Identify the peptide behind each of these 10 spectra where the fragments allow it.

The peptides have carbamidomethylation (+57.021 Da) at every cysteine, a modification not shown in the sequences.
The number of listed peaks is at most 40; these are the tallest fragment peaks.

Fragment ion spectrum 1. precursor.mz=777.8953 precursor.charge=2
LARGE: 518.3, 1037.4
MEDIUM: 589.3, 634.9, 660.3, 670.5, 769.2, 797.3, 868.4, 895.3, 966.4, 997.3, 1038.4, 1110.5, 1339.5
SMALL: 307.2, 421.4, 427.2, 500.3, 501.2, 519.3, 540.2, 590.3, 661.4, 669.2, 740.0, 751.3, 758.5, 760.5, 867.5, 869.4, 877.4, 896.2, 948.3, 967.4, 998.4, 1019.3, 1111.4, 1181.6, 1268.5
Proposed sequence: SQASALEAHAAPNCK - 90%
Marked peaks: 307.2 -> y2, 427.2 -> b5-H2O, 500.3 -> y4-H2O, 501.2 -> y4-NH3, 518.3 -> y4, 519.3 -> y4 M+1, 540.2 -> b6-H2O, 589.3 -> y5, 590.3 -> y5 M+1, 634.9 -> y12^2, 660.3 -> y6, 661.4 -> y6 M+1, 669.2 -> b7-H2O, 670.5 -> y13^2, 758.5 -> b8, 797.3 -> y7, 868.4 -> y8, 869.4 -> y8 M+1, 877.4 -> b9-H2O, 895.3 -> b9, 896.2 -> b9 M+1, 948.3 -> b10-H2O, 966.4 -> b10, 967.4 -> b10 M+1, 997.3 -> y9, 998.4 -> y9 M+1, 1019.3 -> b11-H2O, 1037.4 -> b11, 1038.4 -> b11 M+1, 1110.5 -> y10, 1111.4 -> y10 M+1, 1181.6 -> y11, 1268.5 -> y12, 1339.5 -> y13

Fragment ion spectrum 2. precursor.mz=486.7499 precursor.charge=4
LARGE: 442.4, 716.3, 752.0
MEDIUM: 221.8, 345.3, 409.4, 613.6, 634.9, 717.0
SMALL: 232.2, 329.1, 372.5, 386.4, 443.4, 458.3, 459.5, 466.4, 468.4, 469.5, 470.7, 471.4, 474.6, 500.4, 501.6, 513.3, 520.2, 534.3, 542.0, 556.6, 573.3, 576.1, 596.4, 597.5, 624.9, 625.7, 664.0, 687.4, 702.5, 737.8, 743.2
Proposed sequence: AFCHTSGVHLSAYAPLGR - 95%
Marked peaks: 221.8 -> y4^2, 232.2 -> y2, 345.3 -> y3, 442.4 -> y4, 443.4 -> y4 M+1, 513.3 -> y5, 576.1 -> y16^3, 634.9 -> b12^2, 716.3 -> b13^2, 752.0 -> b14^2

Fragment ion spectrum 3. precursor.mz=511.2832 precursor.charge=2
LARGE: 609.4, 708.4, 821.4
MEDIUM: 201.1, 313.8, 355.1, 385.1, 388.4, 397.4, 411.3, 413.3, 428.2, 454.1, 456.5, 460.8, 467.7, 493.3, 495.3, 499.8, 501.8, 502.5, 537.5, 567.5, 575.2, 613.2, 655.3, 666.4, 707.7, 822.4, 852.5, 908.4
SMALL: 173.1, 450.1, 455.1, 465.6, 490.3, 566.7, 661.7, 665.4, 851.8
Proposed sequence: LSLVTEMTK - 70%
Marked peaks: 173.1 -> a2, 201.1 -> b2, 411.3 -> y7^2, 413.3 -> b4, 502.5 -> prec-H2O^2, 609.4 -> y5, 708.4 -> y6, 821.4 -> y7, 822.4 -> y7 M+1, 908.4 -> y8

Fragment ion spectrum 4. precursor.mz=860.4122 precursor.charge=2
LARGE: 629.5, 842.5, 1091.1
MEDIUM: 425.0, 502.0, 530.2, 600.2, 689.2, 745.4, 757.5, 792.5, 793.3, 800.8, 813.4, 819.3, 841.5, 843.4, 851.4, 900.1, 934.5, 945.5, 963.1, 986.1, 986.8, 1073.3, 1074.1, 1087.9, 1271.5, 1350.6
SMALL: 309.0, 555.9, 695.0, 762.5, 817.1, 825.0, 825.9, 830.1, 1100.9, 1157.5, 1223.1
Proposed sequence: TLSFAIADGSQPGNEGR - 65%
Marked peaks: 629.5 -> y6, 757.5 -> y7, 819.3 -> b8, 851.4 -> prec-H2O^2, 945.5 -> b10-H2O, 1271.5 -> y13

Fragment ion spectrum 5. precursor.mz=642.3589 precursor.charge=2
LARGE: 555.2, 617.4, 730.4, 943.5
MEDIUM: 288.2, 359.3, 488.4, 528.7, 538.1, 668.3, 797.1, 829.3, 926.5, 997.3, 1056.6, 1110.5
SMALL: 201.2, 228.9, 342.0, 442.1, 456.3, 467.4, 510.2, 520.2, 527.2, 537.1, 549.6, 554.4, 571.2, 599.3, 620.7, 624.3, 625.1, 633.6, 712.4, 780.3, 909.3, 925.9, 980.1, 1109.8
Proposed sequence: not identified

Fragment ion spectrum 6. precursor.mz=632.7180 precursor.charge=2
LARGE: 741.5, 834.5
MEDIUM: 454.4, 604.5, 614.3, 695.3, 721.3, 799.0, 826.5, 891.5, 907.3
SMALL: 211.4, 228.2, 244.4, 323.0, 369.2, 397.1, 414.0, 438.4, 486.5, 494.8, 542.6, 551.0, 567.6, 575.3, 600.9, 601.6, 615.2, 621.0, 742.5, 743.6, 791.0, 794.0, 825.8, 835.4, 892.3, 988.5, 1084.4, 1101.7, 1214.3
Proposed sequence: no reliable match

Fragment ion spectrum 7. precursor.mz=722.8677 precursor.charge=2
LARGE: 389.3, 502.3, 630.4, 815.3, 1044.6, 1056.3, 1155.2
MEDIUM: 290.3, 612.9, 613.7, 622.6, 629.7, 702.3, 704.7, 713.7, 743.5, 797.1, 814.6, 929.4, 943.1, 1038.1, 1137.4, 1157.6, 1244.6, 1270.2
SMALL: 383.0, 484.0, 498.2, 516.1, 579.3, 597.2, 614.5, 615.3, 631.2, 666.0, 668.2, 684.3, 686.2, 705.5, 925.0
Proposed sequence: not identified

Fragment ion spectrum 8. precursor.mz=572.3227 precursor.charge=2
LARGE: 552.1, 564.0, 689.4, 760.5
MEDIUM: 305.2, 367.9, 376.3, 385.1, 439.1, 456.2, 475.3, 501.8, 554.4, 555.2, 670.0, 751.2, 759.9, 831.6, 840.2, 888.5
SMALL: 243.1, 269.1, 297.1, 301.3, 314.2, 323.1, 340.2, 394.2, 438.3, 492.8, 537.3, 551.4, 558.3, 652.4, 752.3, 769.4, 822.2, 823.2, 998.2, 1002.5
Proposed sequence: RRAASAGVAER - 85%
Marked peaks: 438.3 -> b4-NH3, 456.2 -> y4-H2O, 652.4 -> b7-H2O, 689.4 -> y7, 760.5 -> y8, 769.4 -> b8, 831.6 -> y9

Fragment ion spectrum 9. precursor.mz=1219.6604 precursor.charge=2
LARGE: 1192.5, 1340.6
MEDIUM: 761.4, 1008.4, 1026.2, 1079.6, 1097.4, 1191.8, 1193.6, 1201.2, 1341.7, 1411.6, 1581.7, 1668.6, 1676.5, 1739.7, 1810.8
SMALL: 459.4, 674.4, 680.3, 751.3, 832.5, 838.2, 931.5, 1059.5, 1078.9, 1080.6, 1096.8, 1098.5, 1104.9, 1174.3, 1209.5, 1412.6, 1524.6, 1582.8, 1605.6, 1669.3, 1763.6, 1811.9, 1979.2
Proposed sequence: not identified

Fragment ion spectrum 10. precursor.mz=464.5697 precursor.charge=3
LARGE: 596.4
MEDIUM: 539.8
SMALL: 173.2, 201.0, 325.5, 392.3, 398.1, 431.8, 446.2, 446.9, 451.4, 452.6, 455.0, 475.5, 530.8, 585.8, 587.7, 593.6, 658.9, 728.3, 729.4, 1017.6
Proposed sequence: no reliable match

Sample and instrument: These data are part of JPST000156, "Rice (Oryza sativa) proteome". Sample source (organism): Oryza sativa. Digestion was done with trypsin. MS instrument: LTQ Orbitrap. Low-resolution MS/MS; allow 0.5 m/z on fragment masses.